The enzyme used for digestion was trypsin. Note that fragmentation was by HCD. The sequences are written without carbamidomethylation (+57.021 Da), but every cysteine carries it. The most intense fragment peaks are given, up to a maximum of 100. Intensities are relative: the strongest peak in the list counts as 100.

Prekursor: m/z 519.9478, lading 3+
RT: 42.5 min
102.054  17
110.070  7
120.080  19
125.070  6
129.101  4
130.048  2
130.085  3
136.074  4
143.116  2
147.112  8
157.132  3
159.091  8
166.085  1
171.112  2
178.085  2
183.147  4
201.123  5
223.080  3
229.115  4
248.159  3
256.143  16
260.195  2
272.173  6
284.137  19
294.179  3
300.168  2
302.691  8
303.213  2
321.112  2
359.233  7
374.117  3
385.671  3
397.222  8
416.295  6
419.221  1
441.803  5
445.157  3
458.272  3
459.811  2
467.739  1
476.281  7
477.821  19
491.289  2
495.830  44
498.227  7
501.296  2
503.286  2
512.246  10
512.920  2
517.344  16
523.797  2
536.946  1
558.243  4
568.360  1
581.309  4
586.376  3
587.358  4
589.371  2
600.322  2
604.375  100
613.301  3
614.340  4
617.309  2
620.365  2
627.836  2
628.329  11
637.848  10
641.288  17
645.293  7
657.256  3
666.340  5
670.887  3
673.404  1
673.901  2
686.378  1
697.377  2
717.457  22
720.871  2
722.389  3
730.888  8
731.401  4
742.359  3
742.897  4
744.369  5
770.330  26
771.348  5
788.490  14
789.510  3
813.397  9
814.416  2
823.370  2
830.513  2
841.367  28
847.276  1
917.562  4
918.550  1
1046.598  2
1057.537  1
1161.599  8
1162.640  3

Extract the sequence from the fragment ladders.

A neutral mass of 1556.822 Da follows from the precursor at m/z 519.9478 with charge 3+.

y ladder, read from the C-terminal end, beginning with water plus a proton (19.018):
y1 147.112: +128.094 = K
y2 303.213: +156.101 = R
y3 416.295: +113.082 = L/I
y4 517.344: +101.049 = T
y5 604.375: +87.031 = S
y6 717.457: +113.082 = L/I
y7 788.490: +71.033 = A
y(n) 1161.599: +373.109 = residues left unassigned
Last y ion to MH+: 396.23 = residues left unassigned

b series (read from the N-terminus; start 1.007, a proton):
b2 284.137: +283.130 = a gap, perhaps P + W
b3 397.222: +113.085 = L/I
b4 512.246: +115.024 = D
b5 641.288: +129.042 = E
b6 770.330: +129.042 = E
b7 841.367: +71.037 = A

Putting the steps together: (283.130 Da)LDEEALSTLRK. This is not a full sequence. Each L may be isoleucine.

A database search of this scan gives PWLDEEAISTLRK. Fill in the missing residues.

PW accounts for the 283.130 gap (calc. 283.132).
The peptide's calculated mass is 1556.820 Da.

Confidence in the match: 0.99
Fragment assignments:
604.375,y(5)
841.367,b(7)
770.330,b(6)
717.457,y(6)
284.137,b(2)
641.288,b(5)
102.054,imm. E
517.344,y(4)
256.143,a(2)
788.490,y(7)
512.246,b(4)
637.848,y(11)^2+
147.112,y(1)
730.888,y(12)^2+
397.222,b(3)
302.691,y(5)^2+
159.091,imm. W
1161.599,y(10)
359.233,y(6)^2+
272.173,internal WL-CO
416.295,y(3)
201.123,internal IS
581.309,y(10)^2+
129.101,y(1)-H2O
229.115,internal LD
130.085,y(1)-NH3
458.272,internal STLR
445.157,internal DEEA
294.179,y(5)-NH3^2+
374.117,internal DEE
303.213,y(2)
300.168,internal WL
523.797,y(9)^2+